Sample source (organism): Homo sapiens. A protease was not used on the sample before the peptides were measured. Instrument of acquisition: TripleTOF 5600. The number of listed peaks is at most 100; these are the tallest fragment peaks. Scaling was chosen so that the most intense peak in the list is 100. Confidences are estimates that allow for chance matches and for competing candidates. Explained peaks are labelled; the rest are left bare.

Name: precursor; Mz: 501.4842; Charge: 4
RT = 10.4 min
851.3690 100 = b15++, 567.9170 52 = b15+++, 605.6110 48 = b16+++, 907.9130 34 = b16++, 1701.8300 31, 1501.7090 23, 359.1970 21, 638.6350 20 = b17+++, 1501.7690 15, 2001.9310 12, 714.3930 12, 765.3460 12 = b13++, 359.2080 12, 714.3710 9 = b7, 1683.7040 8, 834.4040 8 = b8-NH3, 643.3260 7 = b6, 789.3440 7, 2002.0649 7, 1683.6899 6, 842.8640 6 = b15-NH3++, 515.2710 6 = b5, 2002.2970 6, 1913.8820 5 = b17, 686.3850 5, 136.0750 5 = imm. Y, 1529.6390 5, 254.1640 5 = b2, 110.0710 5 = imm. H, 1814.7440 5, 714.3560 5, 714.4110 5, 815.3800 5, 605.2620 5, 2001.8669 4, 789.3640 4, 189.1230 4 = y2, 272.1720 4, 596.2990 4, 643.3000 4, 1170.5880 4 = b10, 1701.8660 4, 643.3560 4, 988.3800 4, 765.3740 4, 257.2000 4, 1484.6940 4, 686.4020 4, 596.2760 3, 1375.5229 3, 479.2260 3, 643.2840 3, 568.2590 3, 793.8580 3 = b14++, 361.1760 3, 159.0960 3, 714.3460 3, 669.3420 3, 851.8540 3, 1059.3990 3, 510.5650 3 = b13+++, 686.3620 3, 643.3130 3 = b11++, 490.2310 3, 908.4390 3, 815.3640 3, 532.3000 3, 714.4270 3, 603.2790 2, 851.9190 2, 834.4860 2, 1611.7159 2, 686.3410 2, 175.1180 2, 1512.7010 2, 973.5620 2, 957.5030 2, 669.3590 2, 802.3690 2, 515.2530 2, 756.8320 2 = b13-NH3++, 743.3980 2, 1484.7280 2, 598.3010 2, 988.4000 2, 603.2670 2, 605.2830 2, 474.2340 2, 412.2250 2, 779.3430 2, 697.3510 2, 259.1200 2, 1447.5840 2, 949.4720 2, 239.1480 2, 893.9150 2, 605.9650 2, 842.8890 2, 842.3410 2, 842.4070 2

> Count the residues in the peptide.
18 residues long.

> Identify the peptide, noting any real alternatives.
{"RPGGFQAHYRDEDGDLVA": "99%"}

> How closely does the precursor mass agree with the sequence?
Since the calculated m/z is 501.4896, the error works out to -10.8 ppm.